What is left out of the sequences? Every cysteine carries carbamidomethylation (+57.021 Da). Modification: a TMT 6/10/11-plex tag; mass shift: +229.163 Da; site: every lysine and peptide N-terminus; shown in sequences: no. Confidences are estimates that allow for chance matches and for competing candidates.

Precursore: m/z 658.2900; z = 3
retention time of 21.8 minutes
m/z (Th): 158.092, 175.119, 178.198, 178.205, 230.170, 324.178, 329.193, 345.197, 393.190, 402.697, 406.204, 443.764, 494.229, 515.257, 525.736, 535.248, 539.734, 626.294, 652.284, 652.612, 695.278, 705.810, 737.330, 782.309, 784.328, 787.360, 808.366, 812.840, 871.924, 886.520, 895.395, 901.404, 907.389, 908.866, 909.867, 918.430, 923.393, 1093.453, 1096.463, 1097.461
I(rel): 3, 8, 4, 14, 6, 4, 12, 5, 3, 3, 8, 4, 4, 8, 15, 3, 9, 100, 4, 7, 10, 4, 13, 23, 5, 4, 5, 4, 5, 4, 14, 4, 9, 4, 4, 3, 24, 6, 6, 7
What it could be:
  RCEENCLSCEGSSR (99%)
Modified residues: only the fixed ones
Molecular formula: C71[13C]4H126N25[15N]O30S3
Precursor mass error: +4.1 ppm
Intensity explained: 31%
Backbone bonds with an ion: 9 of 13
Ion assignments:
- y(1)-NH3, 158.092
- y(1), 175.119
- cleaved tag, 230.170
- b(4)++, 402.697
- y(4), 406.204
- y(5), 535.248
- b(6)++, 539.734
- p-H2O+++, 652.284
- p-NH3+++, 652.612
- y(6), 695.278
- y(7), 782.309
- b(10)++, 784.328
- b(4)-NH3, 787.360
- b(11)++, 812.840
- y(8), 895.395
- b(5)-NH3, 901.404
- b(5), 918.430

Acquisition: The material is from Mus musculus. Conditions of this sample: run type: fraction series; material: liver; genotype: Hlcs floxed; time: 24 h fasted; tmt mix: eGFP-injected control and iCre-injected Hlcs liver knockout; fraction: 17. Proteolysis was carried out with trypsin. Instrument: Orbitrap Fusion Lumos; fragmentation: HCD.